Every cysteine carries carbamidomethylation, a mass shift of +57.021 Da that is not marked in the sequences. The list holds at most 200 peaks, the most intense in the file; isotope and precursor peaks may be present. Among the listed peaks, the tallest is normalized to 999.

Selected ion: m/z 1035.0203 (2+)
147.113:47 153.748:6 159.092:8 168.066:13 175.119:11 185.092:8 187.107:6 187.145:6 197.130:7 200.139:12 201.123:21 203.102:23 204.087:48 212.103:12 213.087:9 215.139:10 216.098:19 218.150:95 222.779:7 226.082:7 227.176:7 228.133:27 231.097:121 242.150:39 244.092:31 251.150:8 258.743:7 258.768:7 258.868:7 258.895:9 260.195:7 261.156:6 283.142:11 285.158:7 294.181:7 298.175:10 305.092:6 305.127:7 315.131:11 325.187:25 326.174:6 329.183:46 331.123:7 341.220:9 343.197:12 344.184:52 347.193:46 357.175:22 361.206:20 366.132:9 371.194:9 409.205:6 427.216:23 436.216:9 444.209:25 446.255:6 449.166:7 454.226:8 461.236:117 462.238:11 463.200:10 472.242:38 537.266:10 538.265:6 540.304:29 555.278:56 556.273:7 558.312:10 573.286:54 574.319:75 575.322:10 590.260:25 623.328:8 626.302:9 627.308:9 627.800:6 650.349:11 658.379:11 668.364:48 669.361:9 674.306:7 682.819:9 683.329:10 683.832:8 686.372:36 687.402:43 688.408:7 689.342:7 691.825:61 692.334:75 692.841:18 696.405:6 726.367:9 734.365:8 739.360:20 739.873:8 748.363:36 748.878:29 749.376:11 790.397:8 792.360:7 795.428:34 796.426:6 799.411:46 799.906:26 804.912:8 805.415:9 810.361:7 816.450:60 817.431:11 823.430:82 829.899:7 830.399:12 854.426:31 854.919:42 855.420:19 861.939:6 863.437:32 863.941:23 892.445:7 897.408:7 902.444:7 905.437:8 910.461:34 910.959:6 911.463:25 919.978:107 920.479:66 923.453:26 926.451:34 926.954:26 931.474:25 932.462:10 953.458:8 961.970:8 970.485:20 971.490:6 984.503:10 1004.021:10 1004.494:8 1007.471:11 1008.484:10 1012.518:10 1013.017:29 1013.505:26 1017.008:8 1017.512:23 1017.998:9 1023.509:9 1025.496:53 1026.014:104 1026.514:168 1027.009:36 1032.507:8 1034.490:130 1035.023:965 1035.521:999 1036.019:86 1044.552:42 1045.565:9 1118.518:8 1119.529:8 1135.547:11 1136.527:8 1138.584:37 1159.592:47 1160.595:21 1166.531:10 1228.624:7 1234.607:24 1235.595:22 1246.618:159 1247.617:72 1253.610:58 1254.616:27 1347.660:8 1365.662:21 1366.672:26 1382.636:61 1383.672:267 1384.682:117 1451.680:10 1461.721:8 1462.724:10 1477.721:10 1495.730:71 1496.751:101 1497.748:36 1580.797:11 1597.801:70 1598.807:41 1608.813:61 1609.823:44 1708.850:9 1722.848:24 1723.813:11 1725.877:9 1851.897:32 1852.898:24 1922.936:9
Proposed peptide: TELQTLHSDLDELLNEAK [high]
Molecular formula: C88H145N23O34 | Bonds covered: 17 of 17 | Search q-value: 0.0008 | From protein: Myosin heavy chain, muscle (PSYICH_LOCUS1747, A0A9P0CBR1) | Protein positions: 1729-1746 | Peptide ends: one end was not made by the enzyme | Order not fixed by the main ion series: none
Fragment assignments:
  147.113 y1
  218.150 y2
  347.193 y3
  461.236 y4
  574.319 y5
  687.402 y6
  816.450 y7
  931.474 y8
  1044.552 y9
  1159.592 y10
  1246.618 y11
  1383.672 y12
  692.334 y12^2+
  1496.751 y13
  748.878 y13^2+
  1597.801 y14
  799.411 y14^2+
  1725.877 y15
  863.437 y15^2+
  919.978 y16^2+
  984.503 y17^2+
  231.097 b2
  344.184 b3
  472.242 b4
  573.286 b5
  686.372 b6
  823.430 b7
  910.461 b8
  1025.496 b9
  1138.584 b10
  1253.610 b11
  627.308 b11^2+
  1382.636 b12
  691.825 b12^2+
  1495.730 b13
  748.363 b13^2+
  1608.813 b14
  804.912 b14^2+
  1722.848 b15
  861.939 b15^2+
  1851.897 b16
  926.451 b16^2+
  1922.936 b17
  961.970 b17^2+
  200.139 y2-H2O
  201.123 y2-NH3
  329.183 y3-H2O
  444.209 y4-NH3
  1365.662 y12-H2O
  683.329 y12-H2O^2+
  739.873 y13-H2O^2+
  1580.797 y14-NH3
  790.397 y14-H2O^2+
  1708.850 y15-NH3
  854.426 y15-H2O^2+
  854.919 y15-NH3^2+
  213.087 b2-H2O
  326.174 b3-H2O
  454.226 b4-H2O
  555.278 b5-H2O
  668.364 b6-H2O
  805.415 b7-H2O
  892.445 b8-H2O
  1007.471 b9-H2O
  1235.595 b11-H2O
  682.819 b12-H2O^2+
  1477.721 b13-H2O
  739.360 b13-H2O^2+
  953.458 b17-NH3^2+
  203.102 a2
  658.379 a6
  1026.014 parent-H2O^2+
  1026.514 parent-NH3^2+
  1035.023 parent^2+
  187.145 internal TL-CO
  197.130 internal TL-H2O
  215.139 internal TL
  216.098 internal NE-CO
  226.082 internal NE-H2O
  227.176 internal LL
  228.133 internal LN
  242.150 internal LQ
  244.092 internal NE
  251.150 internal LH
  315.131 internal NEA
  325.187 internal LQT-H2O
  341.220 internal LLN
  343.197 internal LQT
  357.175 internal LNE
  371.194 internal ELQ
  462.238 y4 isotope
  575.322 y5 isotope
  683.832 y12-H2O^2+ isotope
  688.408 y6 isotope
  692.841 y12^2+ isotope
  749.376 y13^2+ isotope
  799.906 y14^2+ isotope
  855.420 y15-NH3^2+ isotope
  863.941 y15^2+ isotope
  911.463 b8 isotope
  920.479 y16^2+ isotope
  926.954 b16^2+ isotope
  1027.009 parent-NH3^2+ isotope
  1035.521 parent^2+ isotope
  1036.019 parent^2+ 2nd isotope
  1160.595 y10 isotope
  1247.617 y11 isotope
  1254.616 b11 isotope
  1366.672 y12-H2O isotope
  1384.682 y12 isotope
  1497.748 y13 isotope
  1598.807 y14 isotope
  1609.823 b14 isotope
  1852.898 b16 isotope

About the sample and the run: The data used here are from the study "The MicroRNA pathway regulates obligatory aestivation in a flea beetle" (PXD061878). The sample originates from Psylliodes chrysocephalus. Sample conditions: material: whole body, adult females (pool of 4). Digestion protease: trypsin. Tandem mass spectra were obtained on Q Exactive by means of HCD fragmentation.